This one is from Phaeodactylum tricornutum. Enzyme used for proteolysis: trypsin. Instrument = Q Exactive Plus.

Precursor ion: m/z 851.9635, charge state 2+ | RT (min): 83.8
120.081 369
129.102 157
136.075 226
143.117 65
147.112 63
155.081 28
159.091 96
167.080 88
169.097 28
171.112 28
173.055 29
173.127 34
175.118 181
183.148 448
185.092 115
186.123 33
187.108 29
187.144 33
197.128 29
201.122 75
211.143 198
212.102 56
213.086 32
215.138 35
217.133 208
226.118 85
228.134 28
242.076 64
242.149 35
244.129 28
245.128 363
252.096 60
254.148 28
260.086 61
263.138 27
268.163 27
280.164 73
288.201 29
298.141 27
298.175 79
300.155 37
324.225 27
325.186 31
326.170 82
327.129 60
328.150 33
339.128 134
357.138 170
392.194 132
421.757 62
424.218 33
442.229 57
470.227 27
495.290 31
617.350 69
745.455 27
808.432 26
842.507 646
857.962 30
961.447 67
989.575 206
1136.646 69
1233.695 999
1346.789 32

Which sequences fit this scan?
1. DGSPIPFFPAATTILR	confident, 99%

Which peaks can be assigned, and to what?
175.118 is y1, 288.201 is y2, 745.455 is y7, 842.507 is y8, 421.757 is y8 2+, 989.575 is y9, 495.290 is y9 2+, 1136.646 is y10, 1233.695 is y11, 617.350 is y11 2+, 1346.789 is y12, 173.055 is b2, 260.086 is b3, 357.138 is b4, 470.227 is b5, 242.076 is b3-H2O, 339.128 is b4-H2O, 442.229 is a5, 167.080 is int SP-H2O, 169.097 is int PA, 183.148 is int PI-CO, 185.092 is int SP, 187.144 is int TI-CO, 197.128 is int TI-H2O, 211.143 is int PI, 215.138 is int TI, 217.133 is int PF-CO, 226.118 is int AAT-H2O, 244.129 is int AAT, 245.128 is int PF, 280.164 is int SPI-H2O, 298.175 is int SPI, 392.194 is int PFF, 120.081 is immonium F